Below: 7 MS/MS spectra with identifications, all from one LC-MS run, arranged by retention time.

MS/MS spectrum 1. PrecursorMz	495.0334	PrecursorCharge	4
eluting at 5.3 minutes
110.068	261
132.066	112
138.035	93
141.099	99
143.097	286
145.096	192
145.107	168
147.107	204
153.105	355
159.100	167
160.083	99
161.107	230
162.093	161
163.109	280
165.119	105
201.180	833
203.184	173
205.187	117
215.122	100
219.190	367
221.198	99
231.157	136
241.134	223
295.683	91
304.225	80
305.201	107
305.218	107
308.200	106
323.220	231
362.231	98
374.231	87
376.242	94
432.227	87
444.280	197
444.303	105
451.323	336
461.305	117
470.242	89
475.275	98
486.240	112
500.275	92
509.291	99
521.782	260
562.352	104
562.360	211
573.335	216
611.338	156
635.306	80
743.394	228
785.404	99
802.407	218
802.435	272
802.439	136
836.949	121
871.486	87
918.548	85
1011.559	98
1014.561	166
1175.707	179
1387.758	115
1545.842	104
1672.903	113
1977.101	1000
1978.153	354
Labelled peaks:
- 231.157: b1(2+)
- 295.683: b2(2+)
- 451.323: y1
- 461.305: b1
- 521.782: b6-NH3(2+)
- 562.360: a2
- 573.335: b2-NH3
- 611.338: y2
- 785.404: b4-NH3
- 802.435: b4
- 918.548: y5
- 1175.707: y7
- 1387.758: y9
- 1977.101: precursor
ID: [+304.2054]-REPDTRPPLC[+57.0215]K[+304.2054]
Match confidence: 0.99
Runners-up: none

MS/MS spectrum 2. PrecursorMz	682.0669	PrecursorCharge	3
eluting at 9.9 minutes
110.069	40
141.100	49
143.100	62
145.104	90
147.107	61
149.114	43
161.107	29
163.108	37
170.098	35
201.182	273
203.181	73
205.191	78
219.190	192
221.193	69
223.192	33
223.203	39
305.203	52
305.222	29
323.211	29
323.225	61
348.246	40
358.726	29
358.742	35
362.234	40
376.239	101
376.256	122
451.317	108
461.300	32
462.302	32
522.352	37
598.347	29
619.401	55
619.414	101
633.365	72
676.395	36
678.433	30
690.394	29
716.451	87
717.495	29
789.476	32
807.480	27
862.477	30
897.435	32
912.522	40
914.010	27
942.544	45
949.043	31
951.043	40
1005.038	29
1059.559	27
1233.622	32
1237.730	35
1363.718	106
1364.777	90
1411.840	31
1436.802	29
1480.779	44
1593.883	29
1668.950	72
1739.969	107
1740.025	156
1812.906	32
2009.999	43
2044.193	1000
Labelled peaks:
- 376.256: b1
- 451.317: y1
- 633.365: b3
- 676.395: precursor-NH3(3+)
- 678.433: y3
- 690.394: b4
- 789.476: y4-H2O
- 807.480: y4
- 1237.730: b6
- 1411.840: y7
- 1480.779: b8
- 1593.883: b9
- 1668.950: y9
- 2044.193: precursor
ID: [+304.2054]-AWAGK[+304.2054]DENIK[+304.2054]
Match confidence: 0.90
Runners-up: none

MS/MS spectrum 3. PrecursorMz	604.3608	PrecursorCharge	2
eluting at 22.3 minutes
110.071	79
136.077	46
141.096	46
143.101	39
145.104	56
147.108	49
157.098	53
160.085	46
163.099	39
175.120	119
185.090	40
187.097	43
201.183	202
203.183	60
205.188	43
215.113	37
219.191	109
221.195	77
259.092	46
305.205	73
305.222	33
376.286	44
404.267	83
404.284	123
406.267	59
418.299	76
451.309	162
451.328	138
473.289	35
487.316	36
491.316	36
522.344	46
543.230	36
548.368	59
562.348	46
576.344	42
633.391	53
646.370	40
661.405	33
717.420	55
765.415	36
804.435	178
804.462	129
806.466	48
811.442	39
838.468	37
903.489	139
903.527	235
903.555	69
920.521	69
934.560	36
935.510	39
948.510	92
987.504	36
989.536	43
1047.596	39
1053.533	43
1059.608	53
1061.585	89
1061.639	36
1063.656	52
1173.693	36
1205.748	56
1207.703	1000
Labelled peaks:
- 175.120: y1
- 376.286: a1
- 404.284: b1
- 491.316: b2
- 562.348: b3
- 633.391: b4
- 646.370: y6
- 717.420: y7
- 804.435: y8
ID: [+304.2054]-VSAAMLGVR
Match confidence: 0.90
Runners-up: none

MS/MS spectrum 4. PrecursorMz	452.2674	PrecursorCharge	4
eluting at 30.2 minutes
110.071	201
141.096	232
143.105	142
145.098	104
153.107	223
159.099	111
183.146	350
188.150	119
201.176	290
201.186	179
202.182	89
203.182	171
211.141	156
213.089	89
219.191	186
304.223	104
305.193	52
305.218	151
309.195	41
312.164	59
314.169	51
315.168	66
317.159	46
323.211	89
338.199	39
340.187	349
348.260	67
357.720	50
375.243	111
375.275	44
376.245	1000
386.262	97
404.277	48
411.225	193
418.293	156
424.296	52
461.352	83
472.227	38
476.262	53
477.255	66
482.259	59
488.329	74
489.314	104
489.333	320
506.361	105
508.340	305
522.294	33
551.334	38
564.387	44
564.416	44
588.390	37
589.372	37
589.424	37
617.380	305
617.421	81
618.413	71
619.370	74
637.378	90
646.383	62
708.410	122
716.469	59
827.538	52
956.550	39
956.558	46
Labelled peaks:
- 314.169: internal LEA
- 348.260: a1
- 376.245: b1
- 482.259: internal PLEAA
- 489.333: b2
- 508.340: y2
- 617.380: b3
- 619.370: y3-H2O
- 637.378: y3
- 708.410: y4
- 827.538: b5
- 956.558: b6
ID: [+304.2054]-ALQPLEAAAEGK[+304.2054]
Match confidence: 0.99
Runners-up: none

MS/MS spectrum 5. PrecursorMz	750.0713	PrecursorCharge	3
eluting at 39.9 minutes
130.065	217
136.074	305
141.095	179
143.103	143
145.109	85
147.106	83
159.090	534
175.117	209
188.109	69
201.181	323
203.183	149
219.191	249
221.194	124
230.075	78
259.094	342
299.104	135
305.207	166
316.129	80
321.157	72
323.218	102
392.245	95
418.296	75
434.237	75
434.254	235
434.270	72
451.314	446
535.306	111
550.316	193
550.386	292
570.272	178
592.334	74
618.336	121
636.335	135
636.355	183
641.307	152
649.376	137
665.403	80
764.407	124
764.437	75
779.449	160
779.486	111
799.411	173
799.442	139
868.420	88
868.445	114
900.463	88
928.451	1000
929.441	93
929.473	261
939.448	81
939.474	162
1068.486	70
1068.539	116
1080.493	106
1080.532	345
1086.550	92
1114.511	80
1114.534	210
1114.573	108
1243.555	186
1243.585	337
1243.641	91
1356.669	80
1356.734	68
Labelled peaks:
- 136.074: imm(Y)
- 159.090: imm(W)
- 434.254: b1
- 451.314: y1
- 535.306: b2
- 550.386: y2
- 618.336: b3-H2O
- 636.355: b3
- 665.403: y3
- 779.449: y4
- 799.411: b4
- 900.463: a5
- 928.451: b5
- 1114.534: b6
- 1243.585: b7
- 1356.669: b8
ID: [+304.2054]-ETTYEWELLNDVK[+304.2054]
Match confidence: 0.99
Runners-up: none
Apparently also in the isolation window: [+304.2054]-STGVDGSGDVEANLATMYR (3+), giving y1 175.117, b3 550.316, y4 570.272, y5 641.307, b5 764.407, y8 939.474

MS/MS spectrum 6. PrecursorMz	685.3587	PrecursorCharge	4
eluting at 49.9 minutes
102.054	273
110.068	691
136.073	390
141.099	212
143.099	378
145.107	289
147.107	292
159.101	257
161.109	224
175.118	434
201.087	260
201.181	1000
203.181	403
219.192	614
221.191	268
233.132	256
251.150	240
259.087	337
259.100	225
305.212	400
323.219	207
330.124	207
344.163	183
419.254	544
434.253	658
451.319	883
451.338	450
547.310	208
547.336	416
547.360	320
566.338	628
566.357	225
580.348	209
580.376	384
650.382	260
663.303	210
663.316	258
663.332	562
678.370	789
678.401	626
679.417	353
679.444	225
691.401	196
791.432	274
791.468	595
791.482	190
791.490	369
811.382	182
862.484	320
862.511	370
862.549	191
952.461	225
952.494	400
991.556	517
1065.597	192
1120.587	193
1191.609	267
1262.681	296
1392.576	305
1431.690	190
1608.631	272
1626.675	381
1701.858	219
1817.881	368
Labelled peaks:
- 102.054: imm(E)
- 110.068: imm(H)
- 305.212: whole tag
- 419.254: b1
- 451.319: y1
- 663.332: b3
- 691.401: y3-NH3
- 791.468: y4-H2O
- 952.461: b6
- 1262.681: y8-NH3
- 1701.858: b12
ID: [+304.2054]-NEDFAALEQHIEDLTQEK[+304.2054]
Match confidence: 0.90
Runners-up: none

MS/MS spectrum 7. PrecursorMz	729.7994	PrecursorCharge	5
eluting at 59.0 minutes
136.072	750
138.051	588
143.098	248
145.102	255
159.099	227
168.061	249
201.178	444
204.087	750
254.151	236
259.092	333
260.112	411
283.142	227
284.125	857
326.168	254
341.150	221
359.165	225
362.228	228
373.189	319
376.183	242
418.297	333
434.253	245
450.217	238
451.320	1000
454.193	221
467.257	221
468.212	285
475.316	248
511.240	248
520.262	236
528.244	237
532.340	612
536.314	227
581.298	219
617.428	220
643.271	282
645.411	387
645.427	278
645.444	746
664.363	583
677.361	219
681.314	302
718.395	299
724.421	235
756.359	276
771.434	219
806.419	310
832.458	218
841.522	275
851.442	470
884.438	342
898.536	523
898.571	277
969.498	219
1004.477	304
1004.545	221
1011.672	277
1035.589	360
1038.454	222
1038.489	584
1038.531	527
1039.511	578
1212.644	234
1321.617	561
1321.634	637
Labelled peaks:
- 254.151: internal PVG
- 283.142: internal PGQ
- 284.125: internal PAD
- 373.189: internal MQI
- 418.297: b1
- 475.316: b2
- 511.240: y9-NH3(2+)
- 528.244: y4
- 532.340: b3
- 617.428: a4
- 643.271: y5
- 645.427: b4
- 756.359: y6
- 884.438: y7
- 898.571: b7
- 1038.489: y9
- 1038.531: y29(3+)
- 1321.617: y12
ID: [+304.2054]-LGGIPVGIVAVETQTVMQIIPADPGQLDSHER
Match confidence: 0.90
Runners-up: none

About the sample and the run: Species of origin: Arachis hypogaea. Conditions of this sample: run type: fraction series; material: shell; extract: high-pH reversed-phase peptide fraction; itraq channels: mixed treatment conditions. Digest: trypsin. Analysis was carried out on TripleTOF 5600.